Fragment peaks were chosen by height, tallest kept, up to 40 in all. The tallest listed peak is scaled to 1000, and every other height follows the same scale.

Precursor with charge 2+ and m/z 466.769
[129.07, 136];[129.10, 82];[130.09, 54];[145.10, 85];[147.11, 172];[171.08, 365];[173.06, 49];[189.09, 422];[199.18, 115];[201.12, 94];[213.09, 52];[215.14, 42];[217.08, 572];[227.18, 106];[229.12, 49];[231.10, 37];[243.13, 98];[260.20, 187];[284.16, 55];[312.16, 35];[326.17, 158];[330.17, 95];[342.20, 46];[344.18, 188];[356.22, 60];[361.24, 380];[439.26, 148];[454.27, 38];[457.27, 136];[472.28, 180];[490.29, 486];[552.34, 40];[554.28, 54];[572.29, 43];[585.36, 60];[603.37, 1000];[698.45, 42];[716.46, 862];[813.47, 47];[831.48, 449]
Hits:
* TDIIETLK 99%
Molecular formula: C41H73N9O15
Calculated monoisotopic mass: 931.5226 Da
Share of listed intensity explained: 87%
Backbone bonds with an ion: 7 of 7
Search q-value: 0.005
Order not fixed by the main ion series: none
Peak assignments: [(603.37, "y(5)"), (716.46, "y(6)"), (217.08, "b(2)"), (490.29, "y(4)"), (831.48, "y(7)"), (189.09, "a(2)"), (361.24, "y(3)"), (344.18, "internal IET"), (260.20, "y(2)"), (472.28, "y(4)-H2O"), (147.11, "y(1)"), (326.17, "internal IET-H2O"), (457.27, "internal IIET"), (199.18, "internal II-CO"), (227.18, "internal II"), (243.13, "internal IE"), (330.17, "b(3)"), (201.12, "internal DI-CO"), (129.10, "y(1)-H2O"), (356.22, "internal IIE"), (585.36, "y(5)-H2O"), (130.09, "y(1)-NH3"), (554.28, "b(5)-H2O"), (213.09, "internal ET-H2O"), (229.12, "internal DI"), (813.47, "y(7)-H2O"), (342.20, "internal DII"), (572.29, "b(5)"), (215.14, "internal TL"), (698.45, "y(6)-H2O"), (231.10, "internal ET"), (312.16, "b(3)-H2O")]

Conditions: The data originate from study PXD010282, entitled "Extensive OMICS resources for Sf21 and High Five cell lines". The study covers Spodoptera frugiperda and Trichoplusia ni. Proteolysis was carried out with trypsin. Peaks come from MaxQuant's processed lists, in which most multiply charged fragments are given as 1+.